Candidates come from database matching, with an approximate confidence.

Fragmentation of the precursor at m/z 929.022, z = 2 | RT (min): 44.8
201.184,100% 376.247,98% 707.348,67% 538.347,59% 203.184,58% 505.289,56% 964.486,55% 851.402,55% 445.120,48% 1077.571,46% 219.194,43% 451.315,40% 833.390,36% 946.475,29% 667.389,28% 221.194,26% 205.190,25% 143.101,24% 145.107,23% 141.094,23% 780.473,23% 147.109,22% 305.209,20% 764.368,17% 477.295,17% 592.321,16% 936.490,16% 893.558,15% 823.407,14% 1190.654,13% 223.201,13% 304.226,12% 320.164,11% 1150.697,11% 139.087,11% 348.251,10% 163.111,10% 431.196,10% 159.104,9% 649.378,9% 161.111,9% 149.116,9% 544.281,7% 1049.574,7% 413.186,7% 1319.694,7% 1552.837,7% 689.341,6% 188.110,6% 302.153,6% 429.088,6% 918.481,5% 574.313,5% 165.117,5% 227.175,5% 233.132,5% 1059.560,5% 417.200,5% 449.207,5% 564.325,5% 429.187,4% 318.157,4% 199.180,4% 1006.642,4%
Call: [iTRAQ8plex]-AESDGSLLLESK[iTRAQ8plex]
Certainty: 99%
Backbone bonds with an ion: 11 of 11
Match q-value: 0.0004
Neutral mass: 1856.029 Da
Order not fixed by the main ion series: none
Assigned peaks:
451.32  y1+
538.35  y2+
667.39  y3+
780.47  y4+
893.56  y5+
1006.64  y6+
1150.70  y8+
376.25  b1+
505.29  b2+
592.32  b3+
707.35  b4+
764.37  b5+
851.40  b6+
964.49  b7+
1077.57  b8+
1190.65  b9+
1319.69  b10+
649.38  y3-H2O+
574.31  b3-H2O+
689.34  b4-H2O+
833.39  b6-H2O+
946.48  b7-H2O+
1059.56  b8-H2O+
348.25  a1+
477.30  a2+
564.33  a3+
823.41  a6+
936.49  a7+
1049.57  a8+
199.18  int LL-CO
227.18  int LL
305.21  tag ion

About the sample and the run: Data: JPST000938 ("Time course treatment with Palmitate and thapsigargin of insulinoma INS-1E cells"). Organism(s): Rattus rattus. Recorded for this sample: material: INS-1E insulinoma cells; strain: INS-1E. Digest: trypsin. Instrument: LTQ Orbitrap Velos, HCD.